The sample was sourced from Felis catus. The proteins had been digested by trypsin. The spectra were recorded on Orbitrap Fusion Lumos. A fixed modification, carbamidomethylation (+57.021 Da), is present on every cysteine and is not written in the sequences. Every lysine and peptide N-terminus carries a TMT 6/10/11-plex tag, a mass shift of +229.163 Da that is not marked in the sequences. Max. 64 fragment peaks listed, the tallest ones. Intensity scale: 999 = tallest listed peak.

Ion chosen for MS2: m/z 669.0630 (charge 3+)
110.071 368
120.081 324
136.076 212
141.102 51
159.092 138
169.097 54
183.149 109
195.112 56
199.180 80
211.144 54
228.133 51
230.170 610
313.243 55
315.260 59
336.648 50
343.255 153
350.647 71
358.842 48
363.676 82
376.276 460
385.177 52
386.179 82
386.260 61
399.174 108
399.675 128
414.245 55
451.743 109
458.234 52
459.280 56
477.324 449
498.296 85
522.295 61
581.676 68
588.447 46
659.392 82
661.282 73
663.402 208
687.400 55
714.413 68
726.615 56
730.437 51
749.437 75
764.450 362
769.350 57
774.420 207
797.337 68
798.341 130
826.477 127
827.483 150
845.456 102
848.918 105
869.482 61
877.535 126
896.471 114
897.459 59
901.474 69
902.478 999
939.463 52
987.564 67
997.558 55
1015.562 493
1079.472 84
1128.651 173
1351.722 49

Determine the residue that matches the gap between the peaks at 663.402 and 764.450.
The gap amounts to 101.048; the matching residue is threonine (T) at residue mass 101.048.

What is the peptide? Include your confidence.
QTSLDAGILITWTK (high, 99%)

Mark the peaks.
159.09 -> imm(W); 230.17 -> whole tag; 376.28 -> y1+; 459.28 -> b2+; 477.32 -> y2+; 659.39 -> b4+; 663.40 -> y3+; 730.44 -> y11++; 764.45 -> y4+; 774.42 -> b5+; 845.46 -> b6+; 877.54 -> y5+; 902.48 -> b7+; 987.56 -> a8+; 997.56 -> b8-H2O+; 1015.56 -> b8+; 1128.65 -> b9+